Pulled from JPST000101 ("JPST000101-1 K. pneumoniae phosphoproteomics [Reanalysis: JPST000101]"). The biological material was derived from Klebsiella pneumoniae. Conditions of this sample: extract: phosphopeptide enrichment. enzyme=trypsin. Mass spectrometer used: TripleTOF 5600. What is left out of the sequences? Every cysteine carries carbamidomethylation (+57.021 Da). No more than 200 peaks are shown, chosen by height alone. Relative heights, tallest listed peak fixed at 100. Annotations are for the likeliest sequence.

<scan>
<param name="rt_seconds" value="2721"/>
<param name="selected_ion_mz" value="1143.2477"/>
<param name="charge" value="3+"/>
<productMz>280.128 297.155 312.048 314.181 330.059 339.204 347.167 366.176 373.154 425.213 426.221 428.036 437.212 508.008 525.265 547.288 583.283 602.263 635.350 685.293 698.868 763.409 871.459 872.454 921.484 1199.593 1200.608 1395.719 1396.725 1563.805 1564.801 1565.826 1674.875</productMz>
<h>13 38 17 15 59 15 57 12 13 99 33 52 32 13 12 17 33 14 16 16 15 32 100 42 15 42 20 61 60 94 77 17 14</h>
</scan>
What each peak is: 297.16 (internal APQ), 339.20 (internal QPI), 347.17 (y3), 366.18 (b4-H2O), 373.15 (internal QPM[Oxidation]), 425.21 (internal PQAQ), 426.22 (internal PQAQ iso1), 437.21 (b5-H2O), 525.27 (internal PVAQE), 547.29 (y5), 583.28 (b6), 602.26 (internal PM[Oxidation]QTQ), 635.35 (internal PQAQPI), 871.46 (y8), 921.48 (b9), 1199.59 (y11), 1395.72 (y13), 1396.73 (y13 iso1), 1563.81 (y15), 1564.80 (y15 iso1)
Candidate peptides:
1) SAPQAQPIQPM[Oxidation]QTQTIQPAPVAQEPVQTVN[Deamidated]GR | 85%
PTMs: oxidation on M11 and deamidation on N30 | Calculated mass: 3426.7202 Da | Mass error: +0.3 ppm | Matched intensity: 72% | Bonds covered: 8 of 31 | Observed mass: 3426.721 Da | Stretches of unproven order: S1-Q6, P7-Q9, P10-Q17, P18-A19, P20-V21, A22-E24, P25-Q27, T28-V29, N30-R32